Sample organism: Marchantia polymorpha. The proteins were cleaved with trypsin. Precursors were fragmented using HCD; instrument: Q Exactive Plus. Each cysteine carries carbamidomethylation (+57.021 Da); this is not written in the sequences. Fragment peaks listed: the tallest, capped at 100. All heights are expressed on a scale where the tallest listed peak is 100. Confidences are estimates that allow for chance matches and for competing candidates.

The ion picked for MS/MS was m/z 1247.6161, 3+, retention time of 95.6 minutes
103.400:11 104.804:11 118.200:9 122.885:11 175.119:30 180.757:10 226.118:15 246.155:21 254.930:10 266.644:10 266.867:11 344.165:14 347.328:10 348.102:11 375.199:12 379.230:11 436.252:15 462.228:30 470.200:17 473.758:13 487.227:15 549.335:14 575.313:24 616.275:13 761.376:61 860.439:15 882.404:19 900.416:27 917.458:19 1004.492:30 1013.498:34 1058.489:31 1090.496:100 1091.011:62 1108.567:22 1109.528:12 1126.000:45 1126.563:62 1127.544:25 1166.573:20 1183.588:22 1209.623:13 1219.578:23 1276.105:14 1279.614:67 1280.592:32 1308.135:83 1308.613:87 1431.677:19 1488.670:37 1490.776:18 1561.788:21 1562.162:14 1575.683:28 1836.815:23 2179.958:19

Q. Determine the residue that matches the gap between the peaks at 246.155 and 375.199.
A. The residue matching the gap of 129.044 is glutamate (E), residue mass 129.043.

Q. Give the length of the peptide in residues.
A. The peptide has 39 residues.

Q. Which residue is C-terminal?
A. Arginine, written R.

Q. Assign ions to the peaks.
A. 1090.496 y22^2 | 1308.135 y27^2 | 1279.614 y26^2 | 1126.563 b12 | 761.376 y7 | 1126.000 y23^2 | 1488.670 y15 | 1013.498 b11 | 1058.489 y22-CH4SO^2 | 1004.492 y10 | 462.228 y4 | 175.119 y1 | 1575.683 y16 | 900.416 b10 | 575.313 y5 | 1219.578 y12 | 1836.815 y19 | 1183.588 b13 | 1108.567 b12-H2O | 246.155 y2 | 1166.573 b13-NH3 | 917.458 y9 | 882.404 b10-H2O | 2179.958 y22 | 1431.677 y14 | 1490.776 b16 | 470.200 b5-NH3 | 226.118 int(PQ) | 487.227 b5 | 860.439 y8 | 344.165 y6-NH3^2 | 375.199 y3 | 379.230 int(PPLA)

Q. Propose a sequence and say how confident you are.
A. GGPQFGADGLLIGPPLAPVM[Oxidation]GGFSGPDTNSGVGELSEAR
Conf.: 99%
Could also be: nothing close

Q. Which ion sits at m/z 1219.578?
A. The ion y12 gives the peak at m/z 1219.578; it corresponds to the last 12 residues (TNSGVGELSEAR), charge 1+.

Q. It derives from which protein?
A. TLDc domain-containing protein (AXG93_3016s1080, A0A176WER2), residues 199 to 237; it is shared, with other genes numbering 1.

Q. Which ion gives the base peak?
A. The signal at m/z 1090.496 is annotated y22^2: the last 22 residues (PVMGGFSGPDTNSGVGELSEAR), charge 2+.